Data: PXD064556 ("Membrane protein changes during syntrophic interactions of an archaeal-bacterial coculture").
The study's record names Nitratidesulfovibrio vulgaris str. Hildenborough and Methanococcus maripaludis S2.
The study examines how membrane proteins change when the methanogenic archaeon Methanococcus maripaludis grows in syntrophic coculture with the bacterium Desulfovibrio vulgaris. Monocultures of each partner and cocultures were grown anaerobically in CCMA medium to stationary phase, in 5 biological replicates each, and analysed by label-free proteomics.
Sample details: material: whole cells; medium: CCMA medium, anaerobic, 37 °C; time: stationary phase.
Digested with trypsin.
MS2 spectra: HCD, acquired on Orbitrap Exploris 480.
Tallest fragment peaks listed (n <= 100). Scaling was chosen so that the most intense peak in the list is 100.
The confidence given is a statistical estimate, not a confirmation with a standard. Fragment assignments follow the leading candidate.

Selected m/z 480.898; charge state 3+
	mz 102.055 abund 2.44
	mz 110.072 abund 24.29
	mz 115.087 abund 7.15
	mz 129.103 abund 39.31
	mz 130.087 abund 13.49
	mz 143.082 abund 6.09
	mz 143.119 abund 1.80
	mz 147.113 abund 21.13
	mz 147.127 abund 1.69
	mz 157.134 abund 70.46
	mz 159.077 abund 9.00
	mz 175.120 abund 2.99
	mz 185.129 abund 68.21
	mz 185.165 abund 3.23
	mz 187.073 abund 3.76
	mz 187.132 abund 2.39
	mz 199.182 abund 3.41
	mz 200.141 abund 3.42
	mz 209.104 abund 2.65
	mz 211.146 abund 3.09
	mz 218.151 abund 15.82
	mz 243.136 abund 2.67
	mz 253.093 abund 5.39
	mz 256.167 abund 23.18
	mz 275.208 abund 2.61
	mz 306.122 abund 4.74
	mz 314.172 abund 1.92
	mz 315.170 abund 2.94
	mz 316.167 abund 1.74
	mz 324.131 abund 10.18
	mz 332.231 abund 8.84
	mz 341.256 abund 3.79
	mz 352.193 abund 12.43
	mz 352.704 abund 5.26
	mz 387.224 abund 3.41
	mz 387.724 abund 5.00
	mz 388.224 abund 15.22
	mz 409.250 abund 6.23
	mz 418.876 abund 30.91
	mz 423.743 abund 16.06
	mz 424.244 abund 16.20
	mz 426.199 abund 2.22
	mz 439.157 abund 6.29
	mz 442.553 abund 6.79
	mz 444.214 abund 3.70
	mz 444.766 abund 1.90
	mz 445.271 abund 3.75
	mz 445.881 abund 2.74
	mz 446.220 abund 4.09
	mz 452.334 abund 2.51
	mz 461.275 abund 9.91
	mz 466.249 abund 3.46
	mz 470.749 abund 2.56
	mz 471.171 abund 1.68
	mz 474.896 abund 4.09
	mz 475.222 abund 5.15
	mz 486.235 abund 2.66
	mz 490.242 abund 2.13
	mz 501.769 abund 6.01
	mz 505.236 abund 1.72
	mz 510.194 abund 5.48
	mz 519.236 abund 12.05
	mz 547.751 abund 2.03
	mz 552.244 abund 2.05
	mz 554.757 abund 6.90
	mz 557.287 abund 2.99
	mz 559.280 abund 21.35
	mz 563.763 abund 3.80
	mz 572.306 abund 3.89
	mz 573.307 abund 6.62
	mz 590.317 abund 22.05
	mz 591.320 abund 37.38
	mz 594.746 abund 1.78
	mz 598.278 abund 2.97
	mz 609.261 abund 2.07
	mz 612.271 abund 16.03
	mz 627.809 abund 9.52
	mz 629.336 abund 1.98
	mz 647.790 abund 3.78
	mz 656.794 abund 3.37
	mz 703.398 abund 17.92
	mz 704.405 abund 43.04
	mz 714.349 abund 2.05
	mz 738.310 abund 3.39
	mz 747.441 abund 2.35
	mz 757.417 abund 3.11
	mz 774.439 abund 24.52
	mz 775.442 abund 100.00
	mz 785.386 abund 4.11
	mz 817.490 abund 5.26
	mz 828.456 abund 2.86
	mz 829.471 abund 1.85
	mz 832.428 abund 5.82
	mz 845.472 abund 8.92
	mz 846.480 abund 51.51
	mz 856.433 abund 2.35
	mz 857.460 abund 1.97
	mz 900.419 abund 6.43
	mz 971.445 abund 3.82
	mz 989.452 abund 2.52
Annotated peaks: 147.11 y1 +K | 218.15 y2 +A | 352.19 y6²⁺ | 832.43 y7 +E | 466.25 y8²⁺ +V | 501.77 y9²⁺ +A | 559.28 y10²⁺ +D | 627.81 y11²⁺ +H | 418.88 y11³⁺ | 442.55 y12³⁺ +A | 187.07 b2 +DA | 324.13 b3 +H | 439.16 b4 +D | 510.19 b5 +A | 609.26 b6 +V | 738.31 b7 +E | 547.75 b10²⁺ +ERA | 612.27 b11²⁺ +E | 647.79 b12²⁺ +A | 129.10 y1-H2O | 130.09 y1-NH3 | 200.14 y2-H2O | 306.12 b3-H2O | 159.08 a2 | 474.90 precursor-H2O³⁺ | 475.22 precursor-NH3³⁺ | 486.24 int EERA | 102.06 imm E | 110.07 imm H
Possible identities:
1. DAHDAVEERAEAK (99%)
Modified residues: none
Calculated monoisotopic mass: 1439.6641 Da
Share of listed intensity explained: 29%
Bonds covered: 10 of 12
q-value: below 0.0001
Protein: Response regulator (DVU_2580, Q728M3)
Species: Nitratidesulfovibrio vulgaris
Looks chimeric with: LAAIEEGKK (2+), giving 185.13 b2 | 256.17 b3 | 275.21 y2 | 332.23 y3 | 461.28 y4 | 590.32 y5 | 703.40 y6 | 774.44 y7 | 845.47 y8